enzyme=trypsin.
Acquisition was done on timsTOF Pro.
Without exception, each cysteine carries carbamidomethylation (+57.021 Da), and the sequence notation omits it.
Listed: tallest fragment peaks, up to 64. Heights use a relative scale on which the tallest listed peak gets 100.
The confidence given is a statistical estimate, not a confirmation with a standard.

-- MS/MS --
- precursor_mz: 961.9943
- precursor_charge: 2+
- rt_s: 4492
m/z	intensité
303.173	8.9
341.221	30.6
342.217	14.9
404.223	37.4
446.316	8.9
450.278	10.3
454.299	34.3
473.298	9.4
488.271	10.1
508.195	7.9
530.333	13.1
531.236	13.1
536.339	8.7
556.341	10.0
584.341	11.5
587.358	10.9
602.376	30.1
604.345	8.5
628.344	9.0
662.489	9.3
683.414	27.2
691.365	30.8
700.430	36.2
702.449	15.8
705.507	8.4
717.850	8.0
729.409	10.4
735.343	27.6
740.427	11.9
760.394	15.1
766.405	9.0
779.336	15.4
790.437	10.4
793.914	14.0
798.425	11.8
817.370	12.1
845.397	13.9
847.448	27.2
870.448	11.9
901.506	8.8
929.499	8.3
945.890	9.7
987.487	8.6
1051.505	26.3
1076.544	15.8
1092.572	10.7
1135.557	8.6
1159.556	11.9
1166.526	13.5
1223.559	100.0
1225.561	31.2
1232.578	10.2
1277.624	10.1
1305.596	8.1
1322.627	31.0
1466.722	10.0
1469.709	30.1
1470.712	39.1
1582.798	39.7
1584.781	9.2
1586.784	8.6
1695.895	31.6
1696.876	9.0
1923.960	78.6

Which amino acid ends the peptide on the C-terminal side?
That is arginine (R).

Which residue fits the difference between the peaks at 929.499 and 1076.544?
The interval measures 147.045 and matches methionine (M) with oxidation, residue mass 147.035.

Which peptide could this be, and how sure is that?
NIILFVGDGM[Oxidation]GVSTVTAGR
Confidence: almost certain

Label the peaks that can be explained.
1223.56 [y13], 1582.80 [y16], 1470.71 [y15 iso1], 404.22 [y4], 700.43 [b6], 454.30 [b4], 1695.90 [y17], 1322.63 [y14], 691.37 [y7], 341.22 [b3], 1469.71 [y15], 735.34 [y15++], 683.41 [b6-NH3], 847.45 [y9], 1051.51 [y11], 1076.54 [b10], 1166.53 [y12], 740.43 [b7-NH3], 1159.56 [y13-CH4SO], 584.34 [b5-NH3], 790.44 [y8], 303.17 [y3], 901.51 [a9], 604.35 [y6], 929.50 [b9], 1305.60 [y14-NH3]

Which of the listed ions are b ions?
b3, b4, b6, b9 and b10.

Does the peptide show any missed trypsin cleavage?
Zero missed sites.